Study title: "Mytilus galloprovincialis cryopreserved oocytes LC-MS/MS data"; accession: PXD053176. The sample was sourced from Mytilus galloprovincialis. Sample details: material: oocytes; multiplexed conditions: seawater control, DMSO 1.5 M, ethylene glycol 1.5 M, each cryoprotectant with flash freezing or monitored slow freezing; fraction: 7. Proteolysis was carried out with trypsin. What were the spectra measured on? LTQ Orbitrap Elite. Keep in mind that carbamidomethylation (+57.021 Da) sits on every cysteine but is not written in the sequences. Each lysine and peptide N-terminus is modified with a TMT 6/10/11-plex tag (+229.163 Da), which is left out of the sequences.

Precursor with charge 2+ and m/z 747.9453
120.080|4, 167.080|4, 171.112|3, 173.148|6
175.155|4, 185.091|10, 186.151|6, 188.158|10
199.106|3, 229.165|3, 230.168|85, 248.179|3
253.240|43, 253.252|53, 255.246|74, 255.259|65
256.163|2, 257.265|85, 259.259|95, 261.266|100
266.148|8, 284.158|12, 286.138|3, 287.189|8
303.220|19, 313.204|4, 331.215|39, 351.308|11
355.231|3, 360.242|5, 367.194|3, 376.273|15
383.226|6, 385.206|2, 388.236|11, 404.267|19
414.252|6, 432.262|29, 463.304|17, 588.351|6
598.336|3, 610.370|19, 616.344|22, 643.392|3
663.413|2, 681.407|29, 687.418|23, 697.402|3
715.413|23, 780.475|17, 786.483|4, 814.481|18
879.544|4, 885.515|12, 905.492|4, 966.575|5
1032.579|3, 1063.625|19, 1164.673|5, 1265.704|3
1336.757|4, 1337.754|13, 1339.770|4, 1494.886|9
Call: TTPSVVAFSK
Reliability: 99%
Mods: only the fixed ones | Mass error: -6.6 ppm | Cleavages seen: 9 of 9 | Source protein: Molecular chaperone DnaK (MGAL_10B029984, A0A8B6FW92) | Taxon: Mytilus galloprovincialis | Observed mass: 1493.876 Da
Fragment annotation: 120.080 is imm(F); 230.168 is intact tag; 266.148 is internal PSV-H2O; 284.158 is internal PSV; 286.138 is internal TPS; 303.220 is a1; 331.215 is b1; 376.273 is y1; 383.226 is internal PSVV; 385.206 is internal TPSV; 404.267 is a2; 414.252 is b2-H2O; 432.262 is b2; 463.304 is y2; 588.351 is a4; 598.336 is b4-H2O; 610.370 is y3; 616.344 is b4; 681.407 is y4; 687.418 is a5; 697.402 is b5-H2O; 715.413 is b5; 780.475 is y5; 786.483 is a6; 814.481 is b6; 879.544 is y6; 885.515 is b7; 966.575 is y7; 1032.579 is b8; 1063.625 is y8; 1164.673 is y9; 1494.886 is precursor